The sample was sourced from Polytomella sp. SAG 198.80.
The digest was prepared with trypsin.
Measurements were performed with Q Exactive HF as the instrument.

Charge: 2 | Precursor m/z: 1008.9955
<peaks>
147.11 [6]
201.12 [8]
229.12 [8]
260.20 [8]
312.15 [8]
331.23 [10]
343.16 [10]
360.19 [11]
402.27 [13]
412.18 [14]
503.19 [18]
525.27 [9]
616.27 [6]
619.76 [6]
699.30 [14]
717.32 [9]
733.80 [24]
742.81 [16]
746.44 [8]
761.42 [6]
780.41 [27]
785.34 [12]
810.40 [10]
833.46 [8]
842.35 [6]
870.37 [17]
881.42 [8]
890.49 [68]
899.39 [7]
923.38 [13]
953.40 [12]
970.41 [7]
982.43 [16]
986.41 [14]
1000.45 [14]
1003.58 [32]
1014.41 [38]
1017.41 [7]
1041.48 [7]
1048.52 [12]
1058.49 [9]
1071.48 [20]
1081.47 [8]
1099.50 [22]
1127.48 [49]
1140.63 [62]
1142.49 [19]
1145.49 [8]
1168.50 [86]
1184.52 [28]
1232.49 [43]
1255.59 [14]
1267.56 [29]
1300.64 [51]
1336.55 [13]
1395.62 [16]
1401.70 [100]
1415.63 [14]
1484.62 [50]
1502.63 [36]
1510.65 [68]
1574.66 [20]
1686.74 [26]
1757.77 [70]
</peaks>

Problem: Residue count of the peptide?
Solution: Length: 19 residues.

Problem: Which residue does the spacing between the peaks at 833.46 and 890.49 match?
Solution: The distance between the peaks is 57.03, which fits the residue mass of glycine (G), 57.02.

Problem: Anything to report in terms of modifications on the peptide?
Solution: Yes, carbamidomethylation on C4 and carbamidomethylation on C7.

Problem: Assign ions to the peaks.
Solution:
147.11 → y1
201.12 → a2
229.12 → b2
260.20 → y2
331.23 → y3
343.16 → b3
402.27 → y4
503.19 → b4
616.27 → b5
717.32 → b6
742.81 → b14-18^2
746.44 → y8
833.46 → y9
890.49 → y10
986.41 → a8
1003.58 → y11
1014.41 → b8
1099.50 → a9
1127.48 → b9
1140.63 → y12
1184.52 → b10
1401.70 → y14
1484.62 → b14-18
1502.63 → b14
1686.74 → b16
1757.77 → b17

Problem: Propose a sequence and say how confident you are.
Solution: DLNC[+57.0215]ITC[+57.0215]HLGSGSSIAAIK [firm, 99%]

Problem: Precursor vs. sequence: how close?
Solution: The error is -0.2 ppm, given a calculated m/z of 1008.9957.